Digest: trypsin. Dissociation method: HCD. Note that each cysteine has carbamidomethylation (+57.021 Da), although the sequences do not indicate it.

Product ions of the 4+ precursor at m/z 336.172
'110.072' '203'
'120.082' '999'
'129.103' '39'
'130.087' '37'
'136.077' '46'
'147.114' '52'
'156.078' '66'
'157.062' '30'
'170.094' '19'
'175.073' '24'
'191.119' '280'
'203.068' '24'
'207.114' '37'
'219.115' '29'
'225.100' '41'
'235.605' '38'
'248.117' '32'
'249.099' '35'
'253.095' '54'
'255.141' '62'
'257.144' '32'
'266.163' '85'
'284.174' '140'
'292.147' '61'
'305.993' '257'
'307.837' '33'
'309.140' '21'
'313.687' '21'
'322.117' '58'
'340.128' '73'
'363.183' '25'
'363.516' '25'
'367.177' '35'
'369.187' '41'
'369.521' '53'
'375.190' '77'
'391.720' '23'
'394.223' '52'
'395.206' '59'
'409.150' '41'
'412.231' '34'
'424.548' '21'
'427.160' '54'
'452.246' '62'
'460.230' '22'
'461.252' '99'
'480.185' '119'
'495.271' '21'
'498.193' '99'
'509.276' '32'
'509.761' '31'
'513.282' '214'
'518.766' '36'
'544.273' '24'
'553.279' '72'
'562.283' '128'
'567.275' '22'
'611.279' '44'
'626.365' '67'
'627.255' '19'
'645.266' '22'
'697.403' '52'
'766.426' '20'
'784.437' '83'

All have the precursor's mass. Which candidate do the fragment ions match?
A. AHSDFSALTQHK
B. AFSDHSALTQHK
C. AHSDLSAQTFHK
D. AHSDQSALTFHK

AFSDHSALTQHK, option B.

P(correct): 99%
Labelled peaks: 110.072 is Imm-H | 120.082 is Imm-F | 129.103 is y1-H2O+ | 130.087 is y1-NH3+ | 147.114 is y1+ | 175.073 is internal SD-CO | 191.119 is a2+ | 203.068 is internal SD | 219.115 is b2+ | 225.100 is internal HS | 253.095 is internal DH | 257.144 is y4++ | 266.163 is y2-H2O+ | 284.174 is y2+ | 307.837 is y8+++ | 313.687 is y5++ | 322.117 is internal SDH-H2O | 340.128 is internal SDH | 367.177 is internal TQH | 375.190 is y10+++ | 394.223 is y3-H2O+ | 395.206 is y3-NH3+ | 412.231 is y3+ | 427.160 is internal SDHS | 452.246 is y8-H2O++ | 461.252 is y8++ | 495.271 is y4-H2O+ | 509.761 is y9-H2O++ | 513.282 is y4+ | 518.766 is y9++ | 553.279 is y10-H2O++ | 562.283 is y10++ | 626.365 is y5+ | 627.255 is b6-H2O+ | 645.266 is b6+ | 697.403 is y6+ | 766.426 is y7-H2O+ | 784.437 is y7+